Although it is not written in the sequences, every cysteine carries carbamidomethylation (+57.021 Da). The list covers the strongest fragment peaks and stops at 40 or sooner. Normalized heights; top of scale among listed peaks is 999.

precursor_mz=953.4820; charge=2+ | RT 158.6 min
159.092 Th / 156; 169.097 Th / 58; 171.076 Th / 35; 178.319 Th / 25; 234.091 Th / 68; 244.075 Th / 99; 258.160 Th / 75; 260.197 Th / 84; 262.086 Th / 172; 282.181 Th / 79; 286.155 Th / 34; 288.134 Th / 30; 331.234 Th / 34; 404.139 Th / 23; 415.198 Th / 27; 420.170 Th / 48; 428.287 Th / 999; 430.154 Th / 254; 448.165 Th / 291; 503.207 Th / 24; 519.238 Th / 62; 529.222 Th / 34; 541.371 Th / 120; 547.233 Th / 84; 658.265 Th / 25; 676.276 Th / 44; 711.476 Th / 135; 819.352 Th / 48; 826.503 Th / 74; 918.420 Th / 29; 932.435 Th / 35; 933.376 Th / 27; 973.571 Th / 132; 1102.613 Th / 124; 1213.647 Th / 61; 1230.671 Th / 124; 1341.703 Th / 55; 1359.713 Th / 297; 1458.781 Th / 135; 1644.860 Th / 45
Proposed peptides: {"CTWVEQEFDGLIPALK": "probable, 90%"}
Theoretical neutral mass: 1904.9342 Da | Bonds covered: 12 of 15 | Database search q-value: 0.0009 | Residues whose order the peaks leave open: C1-T2, G10-L11, L15-K16
Ions assigned: 260.197 [y2], 331.234 [y3], 428.287 [y4], 541.371 [y5], 711.476 [y7], 826.503 [y8], 973.571 [y9], 1102.613 [y10], 1230.671 [y11], 1359.713 [y12], 1458.781 [y13], 1644.860 [y14], 262.086 [b2], 448.165 [b3], 547.233 [b4], 676.276 [b5], 933.376 [b7], 1213.647 [y11-17], 1341.703 [y12-18], 244.075 [b2-18], 430.154 [b3-18], 529.222 [b4-18], 658.265 [b5-18], 234.091 [a2], 420.170 [a3], 519.238 [a4], 169.097 [internal PA], 258.160 [internal WV-28], 282.181 [internal IPA], 286.155 [internal WV], 288.134 [internal TW], 415.198 [internal WVE], 159.092 [W immonium]

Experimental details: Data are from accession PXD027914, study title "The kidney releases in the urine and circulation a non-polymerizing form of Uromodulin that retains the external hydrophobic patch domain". Sample conditions: organism: Homo sapiens; method: Orbitrap Fusion Lumos, trypsin digest, EThcD. Proteolytic enzyme: trypsin. Dissociation method: HCD.